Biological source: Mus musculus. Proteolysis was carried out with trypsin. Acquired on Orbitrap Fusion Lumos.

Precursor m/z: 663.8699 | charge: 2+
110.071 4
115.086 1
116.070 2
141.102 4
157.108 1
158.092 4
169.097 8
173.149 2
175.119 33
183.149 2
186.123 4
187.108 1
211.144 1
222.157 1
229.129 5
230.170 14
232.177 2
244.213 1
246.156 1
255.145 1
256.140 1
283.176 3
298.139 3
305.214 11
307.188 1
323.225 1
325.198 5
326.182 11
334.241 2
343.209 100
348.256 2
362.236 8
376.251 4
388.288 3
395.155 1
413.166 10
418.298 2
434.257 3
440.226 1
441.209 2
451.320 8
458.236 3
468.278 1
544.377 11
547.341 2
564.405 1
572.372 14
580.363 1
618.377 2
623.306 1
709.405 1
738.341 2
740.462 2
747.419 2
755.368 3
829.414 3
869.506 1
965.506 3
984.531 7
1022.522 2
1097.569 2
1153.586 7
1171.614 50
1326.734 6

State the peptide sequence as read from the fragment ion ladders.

The precursor, m/z 663.8699 with charge state 2+, has neutral mass 1325.725 Da.

From a start of water plus a proton (19.018), the y ions read from the C-terminal end:
y1 175.119: +156.101 = R
y2 246.156: +71.037 = A
y3 343.209: +97.053 = P
y4 458.236: +115.027 = D
y ion 755.368: +297.132 = an unassigned stretch
y ion 965.506: +210.138 = possibly L/I + P (order not shown)
Beyond the last y ion, up to the whole peptide (MH+): 361.23 = G with the terminal +304.21

The b-ion series, read from the N-terminus, with a start of 1.007 (one proton):
b1 362.236: +361.229 = G with the terminal +304.21
b3 572.372: +210.136 = possibly L/I + P (order not shown)
b5 740.462: +168.090 = possibly A + P (order not shown)
b6 869.506: +129.044 = E
b7 984.531: +115.025 = D
Beyond the last b ion, up to the whole peptide (MH+, less water): 324.19 = an unassigned stretch

From these steps alone: [TMTpro]-G<gap 210.136><gap 168.090>EDPAR.

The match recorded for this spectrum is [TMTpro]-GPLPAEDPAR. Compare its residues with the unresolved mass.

Gap 210.136 -> PL (210.137)
Gap 168.090 -> PA (168.090)
Its calculated mass is 1325.726 Da, and the precursor gives 1325.725.

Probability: 99%
Peak annotations:
175.119 → y1+
246.156 → y2+
343.209 → y3+
458.236 → y4+
755.368 → y7+
965.506 → y9+
362.236 → b1+
572.372 → b3+
740.462 → b5+
869.506 → b6+
984.531 → b7+
157.108 → y1-H2O+
158.092 → y1-NH3+
229.129 → y2-NH3+
325.198 → y3-H2O+
326.182 → y3-NH3+
440.226 → y4-H2O+
441.209 → y4-NH3+
738.341 → y7-NH3+
334.241 → a1+
544.377 → a3+
1326.734 → p+
141.102 → int PA-CO
169.097 → int PA
183.149 → int PL-CO
211.144 → int PL
298.139 → int PAE
413.166 → int PAED
623.306 → int PLPAED
305.214 → cleaved tag